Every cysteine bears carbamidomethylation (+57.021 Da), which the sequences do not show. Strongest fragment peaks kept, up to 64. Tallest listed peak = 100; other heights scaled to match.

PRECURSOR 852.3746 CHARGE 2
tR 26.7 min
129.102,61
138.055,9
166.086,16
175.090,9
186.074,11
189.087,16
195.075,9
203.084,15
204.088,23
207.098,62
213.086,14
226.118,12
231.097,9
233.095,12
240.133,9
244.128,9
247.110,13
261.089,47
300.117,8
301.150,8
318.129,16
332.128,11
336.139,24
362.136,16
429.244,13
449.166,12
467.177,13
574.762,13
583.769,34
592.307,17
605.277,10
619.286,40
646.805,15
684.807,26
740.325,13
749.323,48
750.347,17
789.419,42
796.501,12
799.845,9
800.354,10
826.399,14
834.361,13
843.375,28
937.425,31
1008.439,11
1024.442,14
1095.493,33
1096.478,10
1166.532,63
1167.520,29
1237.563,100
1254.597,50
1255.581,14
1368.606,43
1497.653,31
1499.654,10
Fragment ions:
  207.098 y2
  336.139 y3
  467.177 y4
  244.128 b2
  301.150 b3
  429.244 b4
  592.307 b5
  937.425 b8
  1095.493 b10
  1166.532 b11
  583.769 b11²⁺
  1237.563 b12
  619.286 b12²⁺
  1368.606 b13
  684.807 b13²⁺
  1497.653 b14
  749.323 b14²⁺
  799.845 b15²⁺
  189.087 y2-H2O
  318.129 y3-H2O
  449.166 y4-H2O
  226.118 b2-H2O
  574.762 b11-H2O²⁺
  740.325 b14-H2O²⁺
  843.375 parent-H2O²⁺
  175.090 int. AM-CO
  203.084 int. AM
  213.086 int. ET-H2O
  231.097 int. ET
  233.095 int. ME-CO
  261.089 int. ME
  332.128 int. AME
  362.136 int. MET
  800.354 b15²⁺ 13C
What it could be:
* DKGKYSEESAAAMETS [secure]
Precursor mass error: -0.6 ppm | Intensity explained: 67% | Backbone bonds with an ion: 11 of 15 | Protein match: KOW domain-containing protein (100119535, A0A7M7G558) | Protein positions: 133-148 | Observed mass: 1702.735 Da | Order not shown by the fragments: D1-K2, S6-E8, S9-A10

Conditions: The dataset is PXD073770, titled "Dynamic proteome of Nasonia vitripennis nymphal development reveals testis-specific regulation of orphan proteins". The analysed material came from Nasonia vitripennis. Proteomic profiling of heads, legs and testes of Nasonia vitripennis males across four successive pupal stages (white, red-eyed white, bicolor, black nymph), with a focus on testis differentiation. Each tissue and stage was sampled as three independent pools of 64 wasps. The protease here was trypsin. MS instrument: Q Exactive HF.